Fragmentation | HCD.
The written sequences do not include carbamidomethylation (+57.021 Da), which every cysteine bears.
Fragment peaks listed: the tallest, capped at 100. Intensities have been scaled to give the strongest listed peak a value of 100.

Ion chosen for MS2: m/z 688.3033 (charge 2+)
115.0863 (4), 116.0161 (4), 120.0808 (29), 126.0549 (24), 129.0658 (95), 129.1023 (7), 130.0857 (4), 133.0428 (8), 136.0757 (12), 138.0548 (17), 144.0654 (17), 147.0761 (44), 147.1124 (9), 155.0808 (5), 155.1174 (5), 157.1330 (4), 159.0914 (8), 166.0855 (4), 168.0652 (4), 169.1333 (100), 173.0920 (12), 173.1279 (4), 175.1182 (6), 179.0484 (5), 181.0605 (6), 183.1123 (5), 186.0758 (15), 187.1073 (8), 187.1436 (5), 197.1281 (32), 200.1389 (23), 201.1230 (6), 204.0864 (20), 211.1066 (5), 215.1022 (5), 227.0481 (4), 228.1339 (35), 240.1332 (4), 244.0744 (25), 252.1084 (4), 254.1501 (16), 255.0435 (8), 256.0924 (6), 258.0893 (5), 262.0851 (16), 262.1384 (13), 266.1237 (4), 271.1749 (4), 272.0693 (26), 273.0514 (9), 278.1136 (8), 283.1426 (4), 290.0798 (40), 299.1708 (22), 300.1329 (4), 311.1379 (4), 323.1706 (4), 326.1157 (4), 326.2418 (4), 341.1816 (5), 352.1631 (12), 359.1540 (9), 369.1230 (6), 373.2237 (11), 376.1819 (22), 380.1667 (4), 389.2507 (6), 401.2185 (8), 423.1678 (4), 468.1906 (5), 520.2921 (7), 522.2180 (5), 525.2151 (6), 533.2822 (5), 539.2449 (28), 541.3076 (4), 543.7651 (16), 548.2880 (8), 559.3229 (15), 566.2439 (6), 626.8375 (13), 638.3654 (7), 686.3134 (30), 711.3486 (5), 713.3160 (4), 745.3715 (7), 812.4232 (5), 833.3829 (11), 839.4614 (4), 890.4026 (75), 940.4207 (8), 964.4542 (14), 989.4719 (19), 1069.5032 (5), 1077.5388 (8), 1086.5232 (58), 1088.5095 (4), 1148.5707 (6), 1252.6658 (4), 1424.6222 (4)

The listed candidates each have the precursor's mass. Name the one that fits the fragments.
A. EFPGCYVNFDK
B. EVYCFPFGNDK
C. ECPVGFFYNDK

C, ECPVGFFYNDK. Matched b and y ions by option: 2 for A, 3 for B and 11 for C.

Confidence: 99%
Annotated peaks: 147.1124 [y1], 262.1384 [y2], 376.1819 [y3], 539.2449 [y4], 686.3134 [y5], 833.3829 [y6], 890.4026 [y7], 989.4719 [y8], 1086.5232 [y9], 543.7651 [y9^2+], 290.0798 [b2], 129.1023 [y1-H2O], 130.0857 [y1-NH3], 359.1540 [y3-NH3], 522.2180 [y4-NH3], 1069.5032 [y9-NH3], 272.0693 [b2-H2O], 369.1230 [b3-H2O], 468.1906 [b4-H2O], 525.2151 [b5-H2O], 262.0851 [a2], 254.1501 [internal-PVG], 352.1631 [internal-GFF], 401.2185 [internal-PVGF], 548.2880 [internal-PVGFF], 711.3486 [internal-PVGFFY], 120.0808 [Imm-F], 133.0428 [Imm-C(cam)], 136.0757 [Imm-Y]